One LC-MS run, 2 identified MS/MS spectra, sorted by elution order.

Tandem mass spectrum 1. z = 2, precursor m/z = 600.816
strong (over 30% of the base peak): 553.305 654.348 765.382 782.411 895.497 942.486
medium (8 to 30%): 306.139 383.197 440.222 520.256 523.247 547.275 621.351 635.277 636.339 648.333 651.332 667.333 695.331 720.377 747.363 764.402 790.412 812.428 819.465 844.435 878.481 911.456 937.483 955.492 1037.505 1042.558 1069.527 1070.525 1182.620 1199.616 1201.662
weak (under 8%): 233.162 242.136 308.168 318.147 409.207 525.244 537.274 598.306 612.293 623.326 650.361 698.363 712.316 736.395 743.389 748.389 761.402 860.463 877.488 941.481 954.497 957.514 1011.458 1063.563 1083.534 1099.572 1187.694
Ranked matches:
* TGFLQTLGHNL, probability 99%
Share of listed intensity explained: 58%; Bond coverage: 10 of 10; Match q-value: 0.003; From protein: Intelectin-1 (ITLN1, Q8WWA0)
Peak identities: 383.197 y3, 440.222 y4, 553.305 y5, 654.348 y6, 782.411 y7, 895.497 y8, 1042.558 y9, 1099.572 y10, 306.139 b3, 547.275 b5, 648.333 b6, 761.402 b7, 955.492 b9, 1069.527 b10, 636.339 y6-H2O, 764.402 y7-H2O, 765.382 y7-NH3, 877.488 y8-H2O, 878.481 y8-NH3, 743.389 b7-H2O, 937.483 b9-H2O, 308.168 int LGH, 1070.525 b10 M+1

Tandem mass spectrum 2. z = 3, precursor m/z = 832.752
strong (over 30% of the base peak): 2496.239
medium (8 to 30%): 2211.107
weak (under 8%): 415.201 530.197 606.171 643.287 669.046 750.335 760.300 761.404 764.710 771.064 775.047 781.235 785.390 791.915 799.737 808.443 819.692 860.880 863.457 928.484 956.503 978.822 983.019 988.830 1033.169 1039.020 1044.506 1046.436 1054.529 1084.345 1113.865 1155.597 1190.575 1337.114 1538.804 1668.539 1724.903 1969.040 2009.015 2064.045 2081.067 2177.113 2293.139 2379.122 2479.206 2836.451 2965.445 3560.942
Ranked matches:
* DAVEDLESVGKGAVHDVKDVLDSV, probability 90%
Share of listed intensity explained: 70%; Bond coverage: 10 of 23; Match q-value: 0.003; From protein: Dermcidin (DCD, P81605)
Peak identities: 1538.804 y15, 1724.903 y17, 2211.107 y21, 1155.597 y22^2, 530.197 b5, 643.287 b6, 983.019 b19^2, 2064.045 b20, 2177.113 b21, 2379.122 b23, 415.201 y4-H2O, 761.404 y15-NH3^2, 2293.139 y22-NH3, 2496.239 parent

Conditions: The sample originates from Homo sapiens. The study maps the HLA class I immunopeptidome of mesothelioma to find candidate vaccine antigens such as cancer-testis antigens, endogenous retrovirus peptides and modified peptides. This deposit holds four pleural effusion cell samples, one per patient with epithelioid mesothelioma, each analysed once; there is no control group. Recorded for this sample: material: pleural effusion cells; clinical group: epithelioid malignant pleural mesothelioma; extract: HLA class I peptides (W6/32 immunoprecipitation). The analysis was done without digesting the sample with a protease. Spectra from Bruker Daltonics timsTOF series.